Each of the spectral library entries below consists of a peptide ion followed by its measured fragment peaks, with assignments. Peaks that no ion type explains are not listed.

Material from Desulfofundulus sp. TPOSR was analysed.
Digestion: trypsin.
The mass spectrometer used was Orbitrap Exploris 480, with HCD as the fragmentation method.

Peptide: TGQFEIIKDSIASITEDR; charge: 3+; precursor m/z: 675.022
```
> 101.072 (rel. 48.21) = imm. Q
> 120.081 (rel. 87.30) = imm. F
> 159.078 (rel. 44.01) = b2
> 175.120 (rel. 34.89) = y1
> 287.135 (rel. 34.31) = b3
> 520.242 (rel. 67.10) = y4
> 617.823 (rel. 41.14) = y11++
> 633.325 (rel. 28.15) = y5
> 720.360 (rel. 67.34) = y6
> 791.394 (rel. 100.00) = y7
> 1106.548 (rel. 24.36) = y10
```
Match confidence: confident